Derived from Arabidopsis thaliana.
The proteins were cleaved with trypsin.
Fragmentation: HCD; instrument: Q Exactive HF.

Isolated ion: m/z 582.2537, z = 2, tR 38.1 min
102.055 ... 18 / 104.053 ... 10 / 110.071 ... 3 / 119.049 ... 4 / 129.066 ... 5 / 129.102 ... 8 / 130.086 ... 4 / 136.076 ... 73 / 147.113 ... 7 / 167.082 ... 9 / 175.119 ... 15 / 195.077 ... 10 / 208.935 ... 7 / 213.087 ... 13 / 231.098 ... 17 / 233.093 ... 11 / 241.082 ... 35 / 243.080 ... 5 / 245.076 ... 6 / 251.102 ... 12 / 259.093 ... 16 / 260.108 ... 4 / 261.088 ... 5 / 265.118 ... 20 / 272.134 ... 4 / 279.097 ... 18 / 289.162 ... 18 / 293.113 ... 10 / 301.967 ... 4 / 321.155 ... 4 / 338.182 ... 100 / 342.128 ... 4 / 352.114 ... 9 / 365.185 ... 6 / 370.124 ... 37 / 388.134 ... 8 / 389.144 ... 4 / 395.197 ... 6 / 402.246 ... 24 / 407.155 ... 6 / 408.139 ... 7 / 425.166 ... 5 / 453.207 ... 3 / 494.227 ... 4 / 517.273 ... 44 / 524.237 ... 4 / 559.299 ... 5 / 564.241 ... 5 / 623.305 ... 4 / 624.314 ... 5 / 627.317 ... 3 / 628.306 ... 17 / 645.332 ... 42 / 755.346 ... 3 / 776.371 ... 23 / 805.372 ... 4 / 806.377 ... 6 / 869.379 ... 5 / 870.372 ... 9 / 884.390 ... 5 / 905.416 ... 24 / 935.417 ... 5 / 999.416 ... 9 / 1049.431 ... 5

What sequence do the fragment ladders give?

A neutral mass of 1162.493 Da follows from the precursor at m/z 582.2537 with charge 2+.

y ladder, starting at 19.018 for water plus a proton, read from the C-terminus:
y1 175.119: +156.101 = R
y2 289.162: +114.043 = N
y3 402.246: +113.084 = L/I
y4 517.273: +115.027 = D
y5 645.332: +128.059 = Q
y6 776.371: +131.039 = M
y7 905.416: +129.045 = E
Going from the last y ion to the whole peptide (MH+): 258.08 = possibly E + E

b series | from N-terminus | start H+ (1.007):
b2 259.093: +258.086 = possibly E + E
b3 388.134: +129.041 = E

The steps fix {258.086}EMQDLNR, where a mass stands for residues that they leave open. Leu and Ile weigh the same, so both are written L.

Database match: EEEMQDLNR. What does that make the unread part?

258.086 Da is EE, whose residues add up to 258.085.
Its calculated mass is 1162.492 Da, and the precursor gives 1162.493.

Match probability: 0.99
Matched peaks: 175.119 y1, 289.162 y2, 402.246 y3, 517.273 y4, 645.332 y5, 776.371 y6, 905.416 y7, 453.207 y7++, 259.093 b2, 388.134 b3, 272.134 y2-NH3, 627.317 y5-H2O, 628.306 y5-NH3, 241.082 b2-H2O, 370.124 b3-H2O, 102.055 a1, 231.098 a2, 243.080 EM-H2O internal, 260.108 MQ internal, 261.088 EM internal, 104.053 imm M
Probably mixed in: YDEMVETM(+15.99)K/2 at m/z 581.24, with 147.113 y1, 279.097 b2, 395.197 y3, 408.139 b3, 524.237 y4, 623.305 y5